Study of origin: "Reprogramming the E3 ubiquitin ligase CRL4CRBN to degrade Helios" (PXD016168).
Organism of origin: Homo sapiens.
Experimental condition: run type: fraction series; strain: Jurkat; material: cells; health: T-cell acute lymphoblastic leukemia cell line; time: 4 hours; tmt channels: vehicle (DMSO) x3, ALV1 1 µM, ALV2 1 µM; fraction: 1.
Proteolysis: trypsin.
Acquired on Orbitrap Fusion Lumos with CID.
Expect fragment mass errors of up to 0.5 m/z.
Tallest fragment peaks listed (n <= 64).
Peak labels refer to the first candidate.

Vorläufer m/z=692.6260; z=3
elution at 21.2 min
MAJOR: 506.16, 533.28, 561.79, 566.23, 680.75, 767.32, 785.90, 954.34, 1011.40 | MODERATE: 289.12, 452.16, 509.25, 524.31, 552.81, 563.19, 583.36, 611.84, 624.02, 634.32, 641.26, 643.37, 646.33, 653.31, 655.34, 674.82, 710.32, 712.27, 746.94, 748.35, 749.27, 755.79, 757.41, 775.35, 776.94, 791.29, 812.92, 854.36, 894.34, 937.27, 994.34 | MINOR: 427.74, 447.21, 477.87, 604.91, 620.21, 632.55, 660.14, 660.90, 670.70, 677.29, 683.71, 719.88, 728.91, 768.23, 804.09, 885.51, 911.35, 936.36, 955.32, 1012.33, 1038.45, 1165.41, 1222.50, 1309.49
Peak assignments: no ion series assigned
Best hit: not identified
Neutral mass: 2074.856 Da